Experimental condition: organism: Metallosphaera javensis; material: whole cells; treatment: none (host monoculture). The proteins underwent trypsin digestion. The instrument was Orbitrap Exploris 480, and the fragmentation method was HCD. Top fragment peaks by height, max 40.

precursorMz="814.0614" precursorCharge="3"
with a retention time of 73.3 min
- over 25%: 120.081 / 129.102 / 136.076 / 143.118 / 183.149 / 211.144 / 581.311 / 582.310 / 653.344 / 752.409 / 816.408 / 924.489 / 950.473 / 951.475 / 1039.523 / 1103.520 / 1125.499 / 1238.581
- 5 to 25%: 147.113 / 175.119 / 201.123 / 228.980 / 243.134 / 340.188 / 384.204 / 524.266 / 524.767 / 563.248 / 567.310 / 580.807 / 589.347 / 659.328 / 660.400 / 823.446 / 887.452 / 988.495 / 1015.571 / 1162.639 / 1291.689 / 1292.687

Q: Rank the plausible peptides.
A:
1) FVHFGATSYDIVDTAYALM[+15.9949]FR (high)

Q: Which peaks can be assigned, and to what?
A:
175.119,y1
582.310,y4
653.344,y5
816.408,y6
887.452,y7
988.495,y8
1103.520,y9
384.204,b3
659.328,b6
1125.499,b10
563.248,b10^2
1238.581,b11
589.347,y5-64
752.409,y6-64
823.446,y7-64
924.489,y8-64
1039.523,y9-64
120.081,immonium F
136.076,immonium Y

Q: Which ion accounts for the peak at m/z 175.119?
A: The peak at m/z 175.119 belongs to y1, i.e. the last residue (R), charge 1+.